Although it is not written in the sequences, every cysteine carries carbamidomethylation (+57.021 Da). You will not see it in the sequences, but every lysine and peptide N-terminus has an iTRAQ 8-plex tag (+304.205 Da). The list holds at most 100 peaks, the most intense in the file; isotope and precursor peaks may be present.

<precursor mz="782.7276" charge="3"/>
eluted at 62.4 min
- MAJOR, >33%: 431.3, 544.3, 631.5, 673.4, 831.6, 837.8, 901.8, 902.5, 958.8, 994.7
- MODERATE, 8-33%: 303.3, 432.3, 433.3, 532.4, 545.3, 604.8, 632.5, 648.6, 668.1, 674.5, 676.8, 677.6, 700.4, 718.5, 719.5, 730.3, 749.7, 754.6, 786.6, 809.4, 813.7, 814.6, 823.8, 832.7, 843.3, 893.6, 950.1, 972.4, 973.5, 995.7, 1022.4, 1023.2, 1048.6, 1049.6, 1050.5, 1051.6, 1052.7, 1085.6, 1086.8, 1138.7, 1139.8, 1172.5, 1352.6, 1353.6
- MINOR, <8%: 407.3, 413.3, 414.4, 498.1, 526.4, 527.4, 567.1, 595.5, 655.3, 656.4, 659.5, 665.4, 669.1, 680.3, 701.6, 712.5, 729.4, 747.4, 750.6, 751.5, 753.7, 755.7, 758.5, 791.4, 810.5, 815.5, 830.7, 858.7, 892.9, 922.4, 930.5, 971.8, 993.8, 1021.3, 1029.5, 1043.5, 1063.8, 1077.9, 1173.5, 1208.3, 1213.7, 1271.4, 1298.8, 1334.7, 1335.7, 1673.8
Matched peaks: 303.3 y2, 431.3 y3, 544.3 y4, 673.4 y5, 786.6 y6, 1048.6 y8, 604.8 y9++, 648.6 y10++, 1352.6 y11, 676.8 y11++, 758.5 y12++, 858.7 y14++, 433.3 b1, 532.4 b2, 631.5 b3, 718.5 b4, 831.6 b5, 994.7 b6, 1051.6 b7, 1138.7 b8, 1298.8 b9, 1673.8 b12, 837.8 b12++, 901.8 b13++, 958.8 b14++, 1022.4 b15++, 1086.8 b16++, 413.3 y3-H2O, 655.3 y5-H2O, 656.4 y5-NH3, 1334.7 y11-H2O, 1335.7 y11-NH3, 668.1 y11-H2O++, 700.4 b4-H2O, 813.7 b5-H2O, 432.3 y3 iso1, 545.3 y4 iso1, 632.5 b3 iso1, 674.5 y5 iso1, 719.5 b4 iso1, 814.6 b5-H2O iso1, 832.7 b5 iso1, 995.7 b6 iso1, 1049.6 y8 iso1, 1052.7 b7 iso1, 1139.8 b8 iso1, 1353.6 y11 iso1
Candidate sequences: {"QVVSIYGSCM[Oxidation]DIELQQR": "99%"}
PTMs: oxidation on M10; Formula: C92[13C]7H164N27[15N]O33S2; Theoretical neutral mass: 2345.1662 Da; Intensity explained: 73%; Bonds covered: 15 of 16; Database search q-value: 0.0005; Precursor neutral mass: 2345.161 Da; Order not fixed by the main ion series: M10-D11

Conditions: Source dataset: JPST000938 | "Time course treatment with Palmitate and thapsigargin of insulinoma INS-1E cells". Sample source (organism): Rattus rattus. Sample conditions: material: INS-1E insulinoma cells; strain: INS-1E. Proteolysis: trypsin. Fragmentation was carried out by CID, with LTQ Orbitrap Velos as the instrument. The fragment scans are low resolution (about ±0.5 m/z).